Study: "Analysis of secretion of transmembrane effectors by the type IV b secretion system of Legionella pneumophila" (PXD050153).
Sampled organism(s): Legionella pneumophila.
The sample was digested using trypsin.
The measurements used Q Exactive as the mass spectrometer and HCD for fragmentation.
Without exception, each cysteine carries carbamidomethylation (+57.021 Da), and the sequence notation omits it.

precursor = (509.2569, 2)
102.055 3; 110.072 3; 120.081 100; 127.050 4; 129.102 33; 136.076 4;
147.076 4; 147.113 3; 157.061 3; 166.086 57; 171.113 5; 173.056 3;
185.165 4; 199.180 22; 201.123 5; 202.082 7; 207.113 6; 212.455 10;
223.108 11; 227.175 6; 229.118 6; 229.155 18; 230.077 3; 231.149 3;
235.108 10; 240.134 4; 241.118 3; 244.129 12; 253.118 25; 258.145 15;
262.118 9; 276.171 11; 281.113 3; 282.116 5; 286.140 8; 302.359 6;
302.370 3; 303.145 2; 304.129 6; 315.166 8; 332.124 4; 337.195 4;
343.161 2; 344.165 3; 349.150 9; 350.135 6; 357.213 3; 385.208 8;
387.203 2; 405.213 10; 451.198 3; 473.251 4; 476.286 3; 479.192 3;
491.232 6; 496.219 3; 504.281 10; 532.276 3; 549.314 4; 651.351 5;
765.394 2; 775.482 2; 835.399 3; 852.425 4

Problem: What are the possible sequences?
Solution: FKEVFNSF (firm)

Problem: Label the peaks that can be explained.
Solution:
imm E 102.06
imm F 120.08
y1 166.09
int(EV-CO) 201.12
int(NS) 202.08
int(EV) 229.12
y2-H2O 235.11
int(KE-H2O) 240.13
b4-NH3²⁺ 244.13
y2 253.12
int(KE) 258.15
int(FN) 262.12
b2 276.17
y3-H2O 349.15
y3-NH3 350.14
int(KEV) 357.21
b3-H2O 387.20
b3 405.21
a4 476.29
y4-H2O 496.22
b4 504.28
b5 651.35
b6 765.39
b7-NH3 835.40
b7 852.43

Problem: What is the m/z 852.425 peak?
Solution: That's b7 at m/z 852.425, in other words the first 7 residues (FKEVFNS), charge 1+.

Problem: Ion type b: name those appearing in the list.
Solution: b2, b3, b4, b5, b6 and b7.

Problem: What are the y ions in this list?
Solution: y1 and y2.